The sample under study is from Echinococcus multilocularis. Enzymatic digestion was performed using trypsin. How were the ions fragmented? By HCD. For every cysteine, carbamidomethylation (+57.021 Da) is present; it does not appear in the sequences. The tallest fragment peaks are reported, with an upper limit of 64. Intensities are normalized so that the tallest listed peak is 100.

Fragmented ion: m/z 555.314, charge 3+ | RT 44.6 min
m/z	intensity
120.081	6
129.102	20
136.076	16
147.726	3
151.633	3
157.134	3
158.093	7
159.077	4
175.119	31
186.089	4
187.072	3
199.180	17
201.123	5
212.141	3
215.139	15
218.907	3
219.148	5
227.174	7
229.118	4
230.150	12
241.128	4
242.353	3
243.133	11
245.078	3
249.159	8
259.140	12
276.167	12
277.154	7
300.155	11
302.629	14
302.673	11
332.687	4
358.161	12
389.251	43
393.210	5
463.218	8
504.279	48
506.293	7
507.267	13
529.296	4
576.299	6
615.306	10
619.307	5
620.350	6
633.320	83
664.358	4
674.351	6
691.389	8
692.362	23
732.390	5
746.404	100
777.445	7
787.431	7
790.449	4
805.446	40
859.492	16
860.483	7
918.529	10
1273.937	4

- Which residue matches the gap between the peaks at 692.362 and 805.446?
  A difference of 113.084 is observed; it matches leucine or isoleucine (L/I), residue mass 113.084.

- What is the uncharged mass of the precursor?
  Multiplying (m/z − 1.00728) by 3 gives a neutral mass of 1662.920 Da.

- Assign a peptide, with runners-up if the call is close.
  {"TKYIGELILEDLTR": "99%"}

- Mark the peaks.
  136.076 imm. Y; 158.093 y1-NH3; 159.077 int GE-CO; 175.119 y1; 187.072 int GE; 199.180 int LI-CO; 201.123 int DL-CO; 212.141 b2-H2O; 215.139 int LT; 227.174 int LI; 229.118 int DL; 230.150 b2; 243.133 int EL; 245.078 int ED; 249.159 int YI-CO; 259.140 y2-NH3; 276.167 y2; 277.154 int YI; 300.155 int IGE; 358.161 int LED; 389.251 y3; 393.210 b3; 463.218 int YIGE; 504.279 y4; 506.293 b4; 615.306 y5-H2O; 633.320 y5; 674.351 b6-H2O; 692.362 b6; 746.404 y6; 777.445 a7; 787.431 b7-H2O; 805.446 b7; 859.492 y7; 918.529 b8

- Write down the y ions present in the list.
  y1, y2, y3, y4, y5, y6 and y7.

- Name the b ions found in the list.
  b2, b3, b4, b6, b7 and b8.